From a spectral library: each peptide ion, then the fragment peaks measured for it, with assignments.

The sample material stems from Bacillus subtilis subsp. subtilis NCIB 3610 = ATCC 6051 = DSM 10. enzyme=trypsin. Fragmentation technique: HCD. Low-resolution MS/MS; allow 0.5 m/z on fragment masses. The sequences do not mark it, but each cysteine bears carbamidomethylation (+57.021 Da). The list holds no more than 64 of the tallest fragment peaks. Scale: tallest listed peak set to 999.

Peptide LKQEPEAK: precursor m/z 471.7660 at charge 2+
218.2 525 y2+
225.1 92 b2-NH3+
226.2 65
227.1 144
240.2 61
242.2 440 b2+
244.2 185
245.1 54
246.2 61
247.1 80
255.1 85
258.1 93
262.1 61
264.2 88
272.1 74
273.1 64
274.1 71
294.2 229
298.0 142
326.2 80
329.1 76 y3-H2O+
331.3 84
342.2 74 a3+
349.3 55
358.9 71
361.1 57
370.2 211 b3+
379.1 81
384.9 78
394.1 55
406.8 188
412.2 65
414.2 79
415.4 669 y7++
420.0 181
421.2 152
426.1 56 y4-H2O+
427.1 73
428.2 73
433.7 56
436.2 82
437.3 107
438.2 66
440.4 67
442.2 90
443.1 66
444.2 770 y4+
445.3 104 y4+ isotope
454.2 523
455.2 284
463.3 439
467.1 55
499.2 79 b4+
555.2 206
573.2 223 y5+
612.2 67
683.2 257
684.2 504
685.2 118
701.2 999 y6+
702.3 307 y6+ isotope
725.2 103 b6+
796.4 80 b7+
829.4 139 y7+
Match confidence: very strong, 99%

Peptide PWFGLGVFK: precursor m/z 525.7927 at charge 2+
211.1 15
228.2 35
256.2 707 a2+
257.1 69
259.1 23
276.1 54 y2-H2O+
277.1 20
284.1 638 b2+
285.1 83
289.1 19
294.2 336 y2+
295.2 35
299.1 46
302.1 15
304.1 17
306.2 32
314.2 15
318.2 22
327.2 63
330.1 17
334.1 21
347.2 20
361.2 40
372.2 24
375.2 71 y3-H2O+
391.2 29
393.3 57 y3+
413.1 29 b3-H2O+
429.2 44
431.1 63 b3+
446.2 152
447.1 32
450.2 154 y4+
451.2 27 y4+ isotope
468.8 87
474.2 94
475.3 16
477.3 27 y8++
488.1 37 b4+
498.2 16
508.3 25
517.2 18
563.3 68 y5+
573.2 27 a5+
576.2 19
593.3 45
601.3 19 b5+
603.2 16
615.2 24
620.3 343 y6+
621.3 108 y6+ isotope
630.2 33
632.3 31
640.3 16 b6-H2O+
658.2 61 b6+
660.3 48
729.3 36 a7+
749.3 22
757.3 43 b7+
766.7 24
767.3 999 y7+
768.4 330 y7+ isotope
953.4 459 y8+
954.5 226 y8+ isotope
Match confidence: very strong, 99%

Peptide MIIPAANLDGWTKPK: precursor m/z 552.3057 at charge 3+
211.2 49
212.1 32
217.1 775 a2+
218.1 141
219.1 34
226.2 69
227.1 56
229.2 49
230.1 58
240.2 73
244.1 293 y2+
245.1 481 b2+
246.1 74
282.1 35
296.2 48
311.2 50
324.2 35
326.2 157
339.2 73
353.1 32
354.2 111 y3-H2O+
355.2 32
358.2 50 b3+
359.1 32
368.2 37
372.3 51 y3+
391.2 39
408.2 33
409.3 64
433.6 69
439.2 83
453.1 35
454.1 123
455.2 41
460.2 33
467.2 83
471.3 34
473.3 94 y4+
503.2 39
507.2 33
524.3 38
535.3 46
543.9 67
565.3 63 y10++
582.2 57
583.1 32
601.1 103 y11++
640.9 140
649.7 999 y12++
657.9 40
697.4 40
706.3 369 b13++ or y13++
714.5 37
716.3 101 y6+
717.4 51 y6+ isotope
806.5 38
831.3 95 y7+
832.4 55 y7+ isotope
944.4 43 y8+
1006.5 33
1058.5 41 y9+
1059.5 38
1129.5 56 y10+
1130.6 70
Match confidence: very strong, 99%

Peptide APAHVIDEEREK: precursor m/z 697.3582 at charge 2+
209.1 250
222.2 103
230.1 77
237.2 218
248.2 402
249.1 187
265.1 66
266.1 71
268.2 180
269.2 89
286.2 210
287.2 206
306.3 184
308.0 119
349.2 223 a4+
350.2 70
377.2 429 b4+
378.2 100 b4+ isotope
404.1 106
405.2 160
411.2 170
412.2 267
422.1 118
431.2 86
432.2 318 y3+
448.2 302 a5+
449.1 74
450.1 88
476.2 449 b5+
495.2 79
512.2 150
513.3 493
514.2 88
523.1 81
533.2 174
551.1 166
559.9 87 b10++
561.3 198 y4+
562.3 67 y4+ isotope
568.6 89
577.8 857 y9++
584.2 117
589.3 139 b6+
613.4 253 y10++
624.5 87
633.2 220
633.8 146
652.9 151
661.9 572 y11++
679.3 633
688.5 292 prec-H2O++
690.4 407 y5+
704.2 128
790.1 85
805.3 263 y6+
806.3 92 y6+ isotope
833.2 64 b8+
889.2 89
918.4 999 y7+
919.4 187 y7+ isotope
1017.5 670 y8+
1018.5 185 y8+ isotope
1154.5 166 y9+
1155.5 97 y9+ isotope
Match confidence: very strong, 99%

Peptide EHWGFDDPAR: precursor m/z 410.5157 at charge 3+
211.1 18
212.2 11
215.1 16
225.1 17
229.3 16
232.2 20
246.1 13
249.1 11
267.2 14
270.1 25
276.2 19
286.1 10
300.4 44
323.9 18
332.7 71
343.2 53 y3+
362.2 12
379.2 28
385.2 17
389.2 11
401.6 22
419.3 13
436.2 300
437.0 21
453.2 13
492.1 11
505.2 14
506.1 14
533.1 35
534.2 75
550.0 17
551.2 999 y9++
552.2 23
599.3 45
600.3 18
664.2 158
703.3 28 y6-NH3+
720.3 10
721.3 505
722.4 18
Match confidence: very strong, 99%